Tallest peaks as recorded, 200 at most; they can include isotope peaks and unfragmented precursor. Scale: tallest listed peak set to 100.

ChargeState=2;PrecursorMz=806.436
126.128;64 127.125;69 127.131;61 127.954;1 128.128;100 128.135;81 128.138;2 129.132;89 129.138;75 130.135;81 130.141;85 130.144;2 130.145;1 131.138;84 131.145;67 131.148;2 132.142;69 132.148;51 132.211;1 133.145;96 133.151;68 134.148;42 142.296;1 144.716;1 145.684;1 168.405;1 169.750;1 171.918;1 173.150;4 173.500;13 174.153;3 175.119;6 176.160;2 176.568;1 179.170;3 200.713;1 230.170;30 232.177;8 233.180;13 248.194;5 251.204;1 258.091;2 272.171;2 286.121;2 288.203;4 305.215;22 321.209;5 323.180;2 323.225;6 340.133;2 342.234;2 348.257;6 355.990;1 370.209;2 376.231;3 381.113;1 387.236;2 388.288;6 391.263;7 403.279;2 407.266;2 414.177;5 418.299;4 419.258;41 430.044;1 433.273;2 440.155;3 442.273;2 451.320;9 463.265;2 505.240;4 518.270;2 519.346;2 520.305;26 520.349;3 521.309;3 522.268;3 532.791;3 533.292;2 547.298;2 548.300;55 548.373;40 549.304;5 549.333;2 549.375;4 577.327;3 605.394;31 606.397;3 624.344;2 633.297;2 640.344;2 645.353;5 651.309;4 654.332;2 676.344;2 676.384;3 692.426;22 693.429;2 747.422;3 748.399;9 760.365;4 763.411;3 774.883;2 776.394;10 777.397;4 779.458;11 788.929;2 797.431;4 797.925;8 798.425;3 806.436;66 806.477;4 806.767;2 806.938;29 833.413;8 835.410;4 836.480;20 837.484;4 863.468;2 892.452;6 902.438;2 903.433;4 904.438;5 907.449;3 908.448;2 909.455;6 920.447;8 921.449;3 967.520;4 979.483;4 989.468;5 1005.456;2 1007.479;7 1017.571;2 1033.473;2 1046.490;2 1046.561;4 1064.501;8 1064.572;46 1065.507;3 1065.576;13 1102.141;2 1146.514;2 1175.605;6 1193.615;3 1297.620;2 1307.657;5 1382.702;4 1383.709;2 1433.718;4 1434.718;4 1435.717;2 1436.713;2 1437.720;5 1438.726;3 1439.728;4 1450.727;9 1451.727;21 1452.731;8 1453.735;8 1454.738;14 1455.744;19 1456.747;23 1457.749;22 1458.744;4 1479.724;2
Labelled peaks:
451.320	y1 +K[TMTpro]
548.373	y2 +P
605.394	y3 +G
692.426	y4 +S
779.458	y5 +S
836.480	y6 +G
967.520	y7 +M
1064.572	y8 +P
532.791	y8^2+
1193.615	y9 +E
419.258	b1 +[TMTpro]-N
548.300	b2 +E
645.353	b3 +P
776.394	b4 +M
833.413	b5 +G
920.447	b6 +S
1007.479	b7 +S
1064.501	b8 +G
1046.561	y8-H2O
1175.605	y9-H2O
902.438	b6-H2O
989.468	b7-H2O
1046.490	b8-H2O
391.263	a1
520.305	a2
748.399	a4
892.452	a6
979.483	a7
797.431	parent-H2O^2+
797.925	parent-NH3^2+
806.436	parent^2+
286.121	internal PMG
305.215	intact tag
126.128	tag reporter
127.125	tag reporter
127.131	tag reporter
128.128	tag reporter
128.135	tag reporter
128.138	tag reporter
129.132	tag reporter
129.138	tag reporter
130.135	tag reporter
130.141	tag reporter
130.144	tag reporter
130.145	tag reporter
131.138	tag reporter
131.145	tag reporter
131.148	tag reporter
132.142	tag reporter
132.148	tag reporter
133.145	tag reporter
133.151	tag reporter
134.148	tag reporter
521.309	a2 iso1
533.292	y8^2+ iso1
549.304	b2 iso1
549.375	y2 iso1
606.397	y3 iso1
693.429	y4 iso1
777.397	b4 iso1
798.425	parent-NH3^2+ iso1
806.938	parent^2+ iso1
837.484	y6 iso1
921.449	b6 iso1
1065.507	b8 iso1
1065.576	y8 iso1
Sequence: [TMTpro]-NEPMGSSGPK[TMTpro]
Confidence: very high, 99%
Explained intensity: 81%; Backbone bonds with an ion: 9 of 9; Protein's organism: Rattus norvegicus; Neutral mass: 1610.857 Da; Residues the ladder does not order: none

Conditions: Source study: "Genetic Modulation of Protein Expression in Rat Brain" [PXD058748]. Material from Rattus norvegicus was analysed. Peptides were produced with trypsin as the protease. Spectra were recorded on Orbitrap Fusion using HCD fragmentation.